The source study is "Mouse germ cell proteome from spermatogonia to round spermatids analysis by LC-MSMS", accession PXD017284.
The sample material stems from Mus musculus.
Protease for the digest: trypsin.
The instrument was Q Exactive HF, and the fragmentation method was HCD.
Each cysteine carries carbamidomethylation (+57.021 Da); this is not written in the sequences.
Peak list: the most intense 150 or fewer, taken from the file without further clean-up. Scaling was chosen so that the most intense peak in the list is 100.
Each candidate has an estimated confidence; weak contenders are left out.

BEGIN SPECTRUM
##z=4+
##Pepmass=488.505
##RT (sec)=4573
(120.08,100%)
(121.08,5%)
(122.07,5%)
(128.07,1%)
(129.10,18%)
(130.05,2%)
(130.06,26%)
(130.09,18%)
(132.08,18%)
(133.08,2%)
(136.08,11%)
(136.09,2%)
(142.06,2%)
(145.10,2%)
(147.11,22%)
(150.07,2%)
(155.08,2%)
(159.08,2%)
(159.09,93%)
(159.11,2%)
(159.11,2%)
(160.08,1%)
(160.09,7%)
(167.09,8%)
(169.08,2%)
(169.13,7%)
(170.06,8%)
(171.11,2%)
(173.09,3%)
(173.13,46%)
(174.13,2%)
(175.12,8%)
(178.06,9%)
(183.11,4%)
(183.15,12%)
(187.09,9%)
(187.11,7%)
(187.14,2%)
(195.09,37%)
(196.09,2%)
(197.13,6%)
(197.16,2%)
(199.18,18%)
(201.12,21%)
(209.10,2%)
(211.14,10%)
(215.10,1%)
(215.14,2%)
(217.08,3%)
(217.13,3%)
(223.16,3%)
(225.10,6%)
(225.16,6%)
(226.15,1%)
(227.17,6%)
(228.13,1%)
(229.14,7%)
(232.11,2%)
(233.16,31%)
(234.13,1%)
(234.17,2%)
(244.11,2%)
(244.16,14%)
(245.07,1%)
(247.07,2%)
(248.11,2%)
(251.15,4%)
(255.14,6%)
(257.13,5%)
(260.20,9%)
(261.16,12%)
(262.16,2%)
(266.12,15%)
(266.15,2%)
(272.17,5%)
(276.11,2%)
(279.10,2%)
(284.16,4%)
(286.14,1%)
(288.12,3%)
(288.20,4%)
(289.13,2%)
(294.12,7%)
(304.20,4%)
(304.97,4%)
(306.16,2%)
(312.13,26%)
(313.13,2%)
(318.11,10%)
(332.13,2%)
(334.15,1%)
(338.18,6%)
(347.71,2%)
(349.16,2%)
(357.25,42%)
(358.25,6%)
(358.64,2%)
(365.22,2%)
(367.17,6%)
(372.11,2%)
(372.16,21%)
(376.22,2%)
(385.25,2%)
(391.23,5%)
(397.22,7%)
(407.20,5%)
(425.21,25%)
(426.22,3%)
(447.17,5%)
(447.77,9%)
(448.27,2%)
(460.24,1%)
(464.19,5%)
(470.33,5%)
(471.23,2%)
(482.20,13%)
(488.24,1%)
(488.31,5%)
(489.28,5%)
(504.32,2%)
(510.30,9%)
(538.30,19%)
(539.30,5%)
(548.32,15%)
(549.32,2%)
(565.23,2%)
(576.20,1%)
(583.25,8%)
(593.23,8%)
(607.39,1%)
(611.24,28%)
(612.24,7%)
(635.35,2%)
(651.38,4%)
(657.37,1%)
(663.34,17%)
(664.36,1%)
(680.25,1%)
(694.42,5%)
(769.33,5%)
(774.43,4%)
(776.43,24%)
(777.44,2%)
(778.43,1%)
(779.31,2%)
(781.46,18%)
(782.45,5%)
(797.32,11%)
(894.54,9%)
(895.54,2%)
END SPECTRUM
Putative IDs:
1. GHATDEWFLLSSHIPLK | 99%
Modifications: none
Formula: C91H135N23O25
Matched intensity: 63%
Bond coverage: 15 of 16
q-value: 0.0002
Source protein: Ras GTPase-activating protein 1 (Rasa1, E9PYG6)
Location: 674-690
Observed mass: 1949.991 Da
Peak annotations: 147.11 is y1 | 260.20 is y2 | 357.25 is y3 | 470.33 is y4 | 607.39 is y5 | 304.20 is y5++ | 694.42 is y6 | 347.71 is y6++ | 781.46 is y7 | 391.23 is y7++ | 261.16 is y7+++ | 894.54 is y8 | 447.77 is y8++ | 504.32 is y9++ | 195.09 is b2 | 266.12 is b3 | 367.17 is b4 | 482.20 is b5 | 611.24 is b6 | 797.32 is b7 | 129.10 is y1-H2O | 130.09 is y1-NH3 | 248.11 is b3-H2O | 349.16 is b4-H2O | 464.19 is b5-H2O | 593.23 is b6-H2O | 779.31 is b7-H2O | 167.09 is a2 | 583.25 is a6 | 769.33 is a7 | 145.10 is internal AT-CO | 155.08 is internal AT-H2O | 173.09 is internal AT | 173.13 is internal LS-CO | 183.11 is internal LS-H2O | 183.15 is internal IP-CO | 199.18 is internal LL-CO | 201.12 is internal LS | 209.10 is internal HA | 211.14 is internal IP | 217.08 is internal TD | 223.16 is internal HI-CO | 225.10 is internal SH | 227.17 is internal LL | 251.15 is internal HI | 288.12 is internal ATD | 294.12 is internal SSH-H2O | 306.16 is internal WF-CO | 312.13 is internal SSH | 334.15 is internal WF | 338.18 is internal SHI | 425.21 is internal LSSH | 120.08 is imm(F) | 159.09 is imm(W) | 121.08 is imm(F) isotope | 174.13 is internal LS-CO isotope | 196.09 is b2 isotope | 313.13 is internal SSH isotope | 358.25 is y3 isotope | 426.22 is internal LSSH isotope | 448.27 is y8++ isotope | 612.24 is b6 isotope | 895.54 is y8 isotope